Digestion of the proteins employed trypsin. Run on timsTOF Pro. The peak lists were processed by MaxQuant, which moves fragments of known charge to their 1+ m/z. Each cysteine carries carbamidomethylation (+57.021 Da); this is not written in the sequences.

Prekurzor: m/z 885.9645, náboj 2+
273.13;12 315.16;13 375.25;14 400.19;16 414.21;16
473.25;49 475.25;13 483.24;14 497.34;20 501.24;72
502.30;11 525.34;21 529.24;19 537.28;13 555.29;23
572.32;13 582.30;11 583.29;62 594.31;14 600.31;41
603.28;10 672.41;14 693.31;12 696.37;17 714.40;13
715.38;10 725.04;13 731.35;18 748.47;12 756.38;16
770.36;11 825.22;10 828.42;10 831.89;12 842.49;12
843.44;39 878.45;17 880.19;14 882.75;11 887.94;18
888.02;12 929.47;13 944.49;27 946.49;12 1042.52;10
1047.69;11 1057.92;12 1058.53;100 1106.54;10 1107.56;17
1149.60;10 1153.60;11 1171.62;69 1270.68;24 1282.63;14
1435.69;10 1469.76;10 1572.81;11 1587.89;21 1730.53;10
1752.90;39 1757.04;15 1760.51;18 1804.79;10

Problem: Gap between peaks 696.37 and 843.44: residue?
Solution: The spacing of 147.07 matches phenylalanine (F), whose residue mass is 147.07.

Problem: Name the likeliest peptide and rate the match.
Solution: VTNWVLNTFLCYLK (secure)

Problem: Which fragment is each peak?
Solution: 1058.53 y8+; 501.24 b4+; 1171.62 y9+; 583.29 y4+; 473.25 a4+; 600.31 b5+; 843.44 y6+; 944.49 y7+; 1270.68 y10+; 696.37 y5+; 400.19 internal-NWV; 483.24 b4-H2O+; 572.32 a5+; 315.16 b3+; 1153.60 y9-H2O+; 582.30 b5-H2O+